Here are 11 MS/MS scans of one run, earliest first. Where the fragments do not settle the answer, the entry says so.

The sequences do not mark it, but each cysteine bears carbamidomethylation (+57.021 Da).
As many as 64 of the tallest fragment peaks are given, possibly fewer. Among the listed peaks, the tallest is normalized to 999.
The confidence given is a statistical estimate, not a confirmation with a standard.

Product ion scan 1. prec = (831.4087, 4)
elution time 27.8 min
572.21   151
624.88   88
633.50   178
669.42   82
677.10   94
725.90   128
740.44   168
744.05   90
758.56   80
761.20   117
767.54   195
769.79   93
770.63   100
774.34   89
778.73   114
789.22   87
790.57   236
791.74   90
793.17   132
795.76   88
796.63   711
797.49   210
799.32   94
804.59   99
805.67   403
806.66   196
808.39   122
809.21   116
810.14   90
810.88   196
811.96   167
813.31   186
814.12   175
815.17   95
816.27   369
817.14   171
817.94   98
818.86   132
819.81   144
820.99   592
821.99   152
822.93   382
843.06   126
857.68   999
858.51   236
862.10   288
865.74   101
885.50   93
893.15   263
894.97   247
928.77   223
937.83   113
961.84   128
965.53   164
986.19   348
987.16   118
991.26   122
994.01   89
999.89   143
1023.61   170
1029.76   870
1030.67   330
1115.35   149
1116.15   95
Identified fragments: 857.68 y18++ | 893.15 y19++ +A | 928.77 y20++ +A | 986.19 y21++ +D | 1029.76 y22++ +S | 1115.35 y23++ +K[Carbamyl] | 669.42 b7+ | 740.44 b8+ +A | 1023.61 b11+ +GPE | 633.50 b13++ +AK[Carbamyl] | 677.10 b14++ +S | 805.67 b17++ +DAA | 796.63 b17-H2O++
Putative peptide: KTEAPAAAGPEAK[Carbamyl]SDAAPAASDSKPSSAEPAPSSK - very low

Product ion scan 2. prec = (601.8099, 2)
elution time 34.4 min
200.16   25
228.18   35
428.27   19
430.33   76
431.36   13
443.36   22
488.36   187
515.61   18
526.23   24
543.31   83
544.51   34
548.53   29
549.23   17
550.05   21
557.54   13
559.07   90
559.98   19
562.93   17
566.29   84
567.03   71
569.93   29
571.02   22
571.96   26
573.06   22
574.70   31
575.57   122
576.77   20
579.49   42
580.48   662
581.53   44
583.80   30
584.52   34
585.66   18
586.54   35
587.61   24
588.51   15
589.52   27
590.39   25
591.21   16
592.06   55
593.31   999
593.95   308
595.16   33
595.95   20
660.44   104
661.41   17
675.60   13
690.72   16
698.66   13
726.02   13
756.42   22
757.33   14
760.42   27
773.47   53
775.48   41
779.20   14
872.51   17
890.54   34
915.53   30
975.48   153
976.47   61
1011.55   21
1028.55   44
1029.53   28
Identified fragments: 430.33 y4+ | 660.44 y6+ +TE | 775.48 y7+ +D | 890.54 y8+ +D | 543.31 b4+ | 773.47 b6+ +TE | 915.53 b8+ +AA | 526.23 b4-NH3+ | 756.42 b6-NH3+ | 1011.55 b9-NH3+ | 431.36 y4+ 13C | 544.51 b4+ 13C | 661.41 y6+ 13C | 757.33 b6-NH3+ 13C
Putative peptide: [Carbamyl]-LRDDTEAAIR - fairly high
Modifications: carbamylation on the N-terminus; Stretches of unproven order: L1-R2, T5-E6, I9-R10

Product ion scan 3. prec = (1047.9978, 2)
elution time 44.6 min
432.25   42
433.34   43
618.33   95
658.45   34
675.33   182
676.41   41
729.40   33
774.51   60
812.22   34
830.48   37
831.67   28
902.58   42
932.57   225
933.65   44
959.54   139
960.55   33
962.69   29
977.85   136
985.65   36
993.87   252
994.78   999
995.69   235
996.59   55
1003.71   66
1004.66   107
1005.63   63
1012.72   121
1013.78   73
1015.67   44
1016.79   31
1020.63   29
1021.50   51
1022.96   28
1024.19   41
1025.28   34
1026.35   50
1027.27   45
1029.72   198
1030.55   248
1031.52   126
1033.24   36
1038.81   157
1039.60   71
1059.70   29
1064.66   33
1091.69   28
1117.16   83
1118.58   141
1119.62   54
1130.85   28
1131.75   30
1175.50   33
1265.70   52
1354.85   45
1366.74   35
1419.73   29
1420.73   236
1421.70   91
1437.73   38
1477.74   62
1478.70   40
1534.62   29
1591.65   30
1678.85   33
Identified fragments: 618.33 y8+ | 675.33 y9+ +G | 774.51 y10+ +V | 902.58 y11+ +Q | 1031.52 y12+ +E | 1118.58 y13+ +S | 1265.70 y14+ +F | 1366.74 y15+ +T | 1437.73 y16+ +A | 962.69 y22++ | 658.45 b7+ | 729.40 b8+ +A | 830.48 b9+ +T | 1064.66 b11+ +FS | 1420.73 b14+ +EQV | 1477.74 b15+ +G | 1534.62 b16+ +G | 1591.65 b17+ +G | 1678.85 b18+ +S | 1419.73 y16-H2O+ | 959.54 b10-H2O+ | 1175.50 b12-H2O+ | 1038.81 precursor-H2O++ | 676.41 y9+ 13C | 1119.62 y13+ 13C | 1421.70 b14+ 13C | 1478.70 b15+ 13C
Putative peptide: [Carbamyl]-QTTAAAAATFSEQVGGGSGGAGR - fairly high
Modifications: carbamylation on the N-terminus; Stretches of unproven order: T2-A7, G19-R23

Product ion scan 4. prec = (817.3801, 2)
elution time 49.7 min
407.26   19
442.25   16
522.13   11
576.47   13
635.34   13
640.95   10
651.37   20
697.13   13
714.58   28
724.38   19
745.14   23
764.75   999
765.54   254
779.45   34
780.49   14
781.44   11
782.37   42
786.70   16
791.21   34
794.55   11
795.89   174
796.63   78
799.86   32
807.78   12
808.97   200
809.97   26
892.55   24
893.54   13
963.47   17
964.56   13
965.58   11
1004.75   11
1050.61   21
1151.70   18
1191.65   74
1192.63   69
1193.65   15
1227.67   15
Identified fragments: 407.26 y3+ +MTR | 651.37 y5+ +ED | 779.45 y6+ +K | 892.55 y7+ +L | 1050.61 y9+ +SA | 714.58 y12++ +FET | 1227.67 b10+ | 780.49 y6+ 13C | 893.54 y7+ 13C
Putative peptide: [Carbamyl]-YFETSALKEDMTR - low

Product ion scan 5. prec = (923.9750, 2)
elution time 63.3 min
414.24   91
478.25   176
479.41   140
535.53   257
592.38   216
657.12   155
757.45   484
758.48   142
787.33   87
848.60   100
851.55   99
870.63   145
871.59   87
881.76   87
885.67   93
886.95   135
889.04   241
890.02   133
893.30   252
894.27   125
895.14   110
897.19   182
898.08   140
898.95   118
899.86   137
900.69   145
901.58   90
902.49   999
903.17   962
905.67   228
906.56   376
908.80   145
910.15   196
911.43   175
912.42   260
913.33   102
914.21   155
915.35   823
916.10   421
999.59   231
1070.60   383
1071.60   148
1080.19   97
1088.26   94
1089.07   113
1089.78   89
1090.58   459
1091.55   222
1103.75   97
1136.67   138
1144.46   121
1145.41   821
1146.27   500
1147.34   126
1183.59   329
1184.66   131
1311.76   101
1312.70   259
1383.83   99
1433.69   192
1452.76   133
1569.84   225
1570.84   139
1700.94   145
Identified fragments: 848.60 y8+ | 1090.58 y10+ +IE | 1433.69 y13+ +PMD | 414.24 b3+ +[Carbamyl]-TIR | 757.45 b6+ +PMD | 870.63 b7+ +I | 999.59 b8+ +E | 1070.60 b9+ +A | 1183.59 b10+ +I | 592.38 b10++ | 1312.70 b11+ +E | 657.12 b11++ | 1383.83 b12+ +A | 1569.84 b14+ +SV | 1700.94 b15+ +M | 1452.76 b13-H2O+ | 915.35 precursor-H2O++ | 758.48 b6+ 13C | 871.59 b7+ 13C | 1071.60 b9+ 13C | 1091.55 y10+ 13C | 1184.66 b10+ 13C | 1570.84 b14+ 13C
Putative peptide: [Carbamyl]-TIRPMDIEAIEASVMK - low

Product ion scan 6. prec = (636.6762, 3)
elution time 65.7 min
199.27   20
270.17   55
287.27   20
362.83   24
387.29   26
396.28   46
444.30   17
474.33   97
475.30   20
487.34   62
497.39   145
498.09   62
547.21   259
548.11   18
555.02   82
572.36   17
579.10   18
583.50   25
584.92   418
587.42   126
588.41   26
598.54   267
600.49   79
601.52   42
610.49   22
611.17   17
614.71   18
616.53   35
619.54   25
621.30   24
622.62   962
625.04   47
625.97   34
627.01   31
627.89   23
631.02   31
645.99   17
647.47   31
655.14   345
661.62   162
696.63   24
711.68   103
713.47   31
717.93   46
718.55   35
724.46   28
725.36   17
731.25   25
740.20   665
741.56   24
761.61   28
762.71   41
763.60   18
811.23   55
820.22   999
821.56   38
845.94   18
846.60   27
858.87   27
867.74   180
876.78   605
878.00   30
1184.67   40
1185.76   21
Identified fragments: 387.29 y3+ +PDR | 474.33 y4+ +S | 587.42 y5+ +I | 724.46 y6+ +H | 362.83 y6++ | 497.39 y8++ +RL | 555.02 y9++ +D | 598.54 y10++ +S | 655.14 y11++ +L | 711.68 y12++ +L | 740.20 y13++ +G | 820.22 y14++ +C | 547.21 y14+++ | 876.78 y15++ +L | 584.92 y15+++ | 270.17 b2+ +[Carbamyl]-LL | 487.34 b4+ +CG | 600.49 b5+ +L | 713.47 b6+ +L | 1184.67 b10+ | 661.62 b11++ +H | 717.93 b12++ +I | 761.61 b13++ +S | 867.74 b15++ or y15-H2O++ | 475.30 y4+ 13C | 588.41 y5+ 13C | 725.36 y6+ 13C | 1185.76 b10+ 13C
Putative peptide: [Carbamyl]-LLCGLLSDRLHISPDR - fairly high
Modifications: carbamylation on the N-terminus; Stretches of unproven order: R9-L10, P14-R16

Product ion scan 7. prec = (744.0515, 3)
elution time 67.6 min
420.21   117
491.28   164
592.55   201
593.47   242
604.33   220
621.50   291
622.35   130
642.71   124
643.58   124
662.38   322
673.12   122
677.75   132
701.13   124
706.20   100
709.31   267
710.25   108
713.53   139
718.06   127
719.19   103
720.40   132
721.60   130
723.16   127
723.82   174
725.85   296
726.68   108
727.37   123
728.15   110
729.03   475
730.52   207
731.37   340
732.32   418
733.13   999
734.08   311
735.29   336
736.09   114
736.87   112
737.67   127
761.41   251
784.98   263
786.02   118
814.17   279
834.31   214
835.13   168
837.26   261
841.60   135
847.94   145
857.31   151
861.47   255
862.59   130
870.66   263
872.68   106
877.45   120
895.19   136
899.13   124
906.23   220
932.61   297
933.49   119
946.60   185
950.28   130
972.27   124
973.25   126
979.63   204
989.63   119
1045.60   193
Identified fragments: 662.38 y6+ | 761.41 y7+ +V | 946.60 y9+ +NA | 1045.60 y10+ +V | 621.50 y12++ +PV | 814.17 y15++ +QEQ | 870.66 y16++ +L | 906.23 y17++ +A | 979.63 y18++ +F | 420.21 b4+ | 491.28 b5+ +A | 604.33 b6+ +L | 732.32 b7+ +Q | 861.47 b8+ +E | 593.47 b11++ +QPV | 735.29 b14++ +VNA | 784.98 b15++ +V | 841.60 b16++ +I | 899.13 b17++ +D | 862.59 b8+ 13C
Putative peptide: [Carbamyl]-ASAFALQEQPVVNAVIDDATK - fairly high
Modifications: carbamylation on the N-terminus; Stretches of unproven order: A1-A3, P10-V11, N13-A14, D18-K21

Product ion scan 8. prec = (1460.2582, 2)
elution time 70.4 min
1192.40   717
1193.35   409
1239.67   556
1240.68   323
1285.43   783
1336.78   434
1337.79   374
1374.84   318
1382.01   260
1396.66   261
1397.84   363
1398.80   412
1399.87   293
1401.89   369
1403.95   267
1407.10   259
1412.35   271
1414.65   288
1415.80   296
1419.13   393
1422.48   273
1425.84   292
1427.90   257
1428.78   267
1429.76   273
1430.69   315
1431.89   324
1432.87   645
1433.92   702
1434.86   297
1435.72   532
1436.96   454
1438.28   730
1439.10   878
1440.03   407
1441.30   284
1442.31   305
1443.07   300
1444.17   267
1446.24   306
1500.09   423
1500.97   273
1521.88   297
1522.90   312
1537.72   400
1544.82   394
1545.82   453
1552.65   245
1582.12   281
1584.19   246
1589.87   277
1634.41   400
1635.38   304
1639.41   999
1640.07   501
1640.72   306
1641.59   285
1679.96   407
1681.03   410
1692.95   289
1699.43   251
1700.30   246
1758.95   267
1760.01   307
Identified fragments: 1239.67 y10+ | 1397.84 y12+ +SA | 1544.82 y13+ +F | 1758.95 y15+ +TI | 1374.84 b13+ | 1521.88 b14+ +F | 1679.96 b16+ +SA | 1240.68 y10+ 13C | 1522.90 b14+ 13C | 1545.82 y13+ 13C | 1681.03 b16+ 13C | 1760.01 y15+ 13C
Putative peptide: KSQTTGFPSLITIFSAPNYLDVYNNK as its M+1 isotope - low

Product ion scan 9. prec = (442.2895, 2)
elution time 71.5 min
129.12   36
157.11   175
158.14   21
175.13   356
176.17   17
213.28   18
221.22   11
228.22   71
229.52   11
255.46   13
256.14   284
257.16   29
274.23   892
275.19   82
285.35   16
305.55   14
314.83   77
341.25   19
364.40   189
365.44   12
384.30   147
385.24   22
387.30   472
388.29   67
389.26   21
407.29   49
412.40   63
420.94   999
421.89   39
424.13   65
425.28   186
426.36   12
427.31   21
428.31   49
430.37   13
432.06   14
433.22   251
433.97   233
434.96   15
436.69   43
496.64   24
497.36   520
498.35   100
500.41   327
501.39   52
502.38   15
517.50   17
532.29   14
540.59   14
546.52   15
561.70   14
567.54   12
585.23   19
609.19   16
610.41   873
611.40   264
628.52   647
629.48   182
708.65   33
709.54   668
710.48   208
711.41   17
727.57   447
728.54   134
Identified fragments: 175.13 y1+ +R | 274.23 y2+ +V | 387.30 y3+ +L | 500.41 y4+ +L | 628.52 y5+ +Q | 314.83 y5++ | 727.57 y6+ +V | 364.40 y6++ | 157.11 b1+ +[Carbamyl]-L | 256.14 b2+ +V | 384.30 b3+ +Q | 497.36 b4+ +L | 610.41 b5+ +L | 709.54 b6+ +V | 129.12 a1+ | 228.22 a2+ | 433.22 precursor-H2O++ | 385.24 b3+ 13C | 388.29 y3+ 13C | 498.35 b4+ 13C | 501.39 y4+ 13C | 629.48 y5+ 13C | 728.54 y6+ 13C
Putative peptide: [Carbamyl]-LVQLLVR - fairly high
Modifications: carbamylation on the N-terminus; Stretches of unproven order: none

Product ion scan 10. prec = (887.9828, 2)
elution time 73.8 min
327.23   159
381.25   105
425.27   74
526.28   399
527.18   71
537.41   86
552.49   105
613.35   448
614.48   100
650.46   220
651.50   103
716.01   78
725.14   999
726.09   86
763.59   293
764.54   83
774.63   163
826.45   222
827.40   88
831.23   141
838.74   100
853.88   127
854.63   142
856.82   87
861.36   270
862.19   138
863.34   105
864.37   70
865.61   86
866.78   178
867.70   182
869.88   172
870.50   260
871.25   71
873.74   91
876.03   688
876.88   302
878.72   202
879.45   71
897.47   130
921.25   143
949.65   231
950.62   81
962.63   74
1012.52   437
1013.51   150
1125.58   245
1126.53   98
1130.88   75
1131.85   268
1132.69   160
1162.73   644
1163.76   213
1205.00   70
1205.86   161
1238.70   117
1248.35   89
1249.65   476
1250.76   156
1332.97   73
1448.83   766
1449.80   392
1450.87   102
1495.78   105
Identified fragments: 425.27 y3+ +YDK | 526.28 y4+ +T | 613.35 y5+ +S | 826.45 y7+ +NV | 897.47 y8+ +A | 1012.52 y9+ +D | 1125.58 y10+ +L | 1238.70 y11+ +L | 1448.83 y13+ +PI | 725.14 y13++ | 774.63 y14++ +V | 831.23 y15++ +I | 327.23 b3+ +[Carbamyl]-AIV | 537.41 b5+ +PI | 650.46 b6+ +L | 763.59 b7+ +L | 949.65 b9+ +DA | 1162.73 b11+ +NV | 1249.65 b12+ +S | 879.45 y8-H2O+ | 716.01 y13-H2O++ | 1332.97 b13-H2O+ | 1495.78 b14-H2O+ | 527.18 y4+ 13C | 614.48 y5+ 13C | 651.50 b6+ 13C | 764.54 b7+ 13C | 827.40 y7+ 13C | 950.62 b9+ 13C | 1013.51 y9+ 13C | 1126.53 y10+ 13C | 1163.76 b11+ 13C | 1250.76 b12+ 13C | 1449.80 y13+ 13C
Putative peptide: [Carbamyl]-AIVPILLDANVSTYDK - fairly high
Modifications: carbamylation on the N-terminus; Stretches of unproven order: P4-I5, N10-V11, Y14-K16

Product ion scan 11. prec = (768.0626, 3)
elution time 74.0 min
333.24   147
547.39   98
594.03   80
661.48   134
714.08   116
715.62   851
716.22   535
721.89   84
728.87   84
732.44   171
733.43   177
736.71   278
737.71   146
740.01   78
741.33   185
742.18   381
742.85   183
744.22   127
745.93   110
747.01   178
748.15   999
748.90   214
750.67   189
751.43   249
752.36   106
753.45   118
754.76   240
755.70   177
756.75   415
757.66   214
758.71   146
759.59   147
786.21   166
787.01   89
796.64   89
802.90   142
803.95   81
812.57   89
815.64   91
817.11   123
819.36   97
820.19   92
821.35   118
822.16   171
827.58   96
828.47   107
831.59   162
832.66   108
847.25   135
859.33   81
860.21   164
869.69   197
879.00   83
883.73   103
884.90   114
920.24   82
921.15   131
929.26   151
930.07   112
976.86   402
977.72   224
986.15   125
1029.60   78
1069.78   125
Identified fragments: 333.24 y3+ +SVK | 547.39 y5+ +TL | 661.48 y6+ +N | 732.44 y7+ +A | 831.59 y8+ +V | 594.03 b10++ | 786.21 b14++ | 821.35 b15++ +A | 929.26 b17++ +NT | 976.86 b18-H2O++ or b18-NH3++ | 832.66 y8+ 13C
Putative peptide: [Carbamyl]-HFDPFTEGIVDGIVANTLSVK - very low

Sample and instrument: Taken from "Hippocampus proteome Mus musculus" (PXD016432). Sample: Mus musculus. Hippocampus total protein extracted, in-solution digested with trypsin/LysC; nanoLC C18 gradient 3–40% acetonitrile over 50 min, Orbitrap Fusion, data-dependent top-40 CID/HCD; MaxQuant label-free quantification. Protease for the digest: trypsin. Spectra were recorded on Orbitrap Fusion ETD using CID fragmentation. MS2 resolution: low (0.5 m/z tolerance).